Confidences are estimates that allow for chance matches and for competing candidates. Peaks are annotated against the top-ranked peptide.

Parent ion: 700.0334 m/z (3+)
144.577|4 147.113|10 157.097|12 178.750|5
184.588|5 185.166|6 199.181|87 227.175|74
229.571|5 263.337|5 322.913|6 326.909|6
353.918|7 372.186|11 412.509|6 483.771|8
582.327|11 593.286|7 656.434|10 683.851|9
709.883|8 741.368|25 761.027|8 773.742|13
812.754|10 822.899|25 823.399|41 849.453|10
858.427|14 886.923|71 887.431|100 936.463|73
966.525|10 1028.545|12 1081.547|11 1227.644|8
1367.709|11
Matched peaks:
* 887.431 = y16^2 M+1
* 199.181 = a2
* 227.175 = b2
* 936.463 = y17^2
* 886.923 = y16^2
* 823.399 = y14^2 M+1
* 822.899 = y14^2
* 741.368 = y13^2
* 858.427 = y15^2
* 157.097 = int. VG
* 582.327 = y5
* 1081.547 = y9
* 966.525 = y8
* 147.113 = y1
* 683.851 = y12^2
* 483.771 = y8^2
* 1227.644 = b12-H2O
Assignment: LLVGAYDADVDIRDYSGKK
Confidence: 0.99
Calculated mass: 2097.0742 Da | Matched intensity: 79% | Taxon: Homo sapiens | Neutral mass: 2097.078 Da | Order not shown by the fragments: A8-V10, I12-D14, Y15-K18

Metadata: Biological source: Homo sapiens. Proteolysis was carried out with trypsin. The technique used to fragment the peptides was HCD.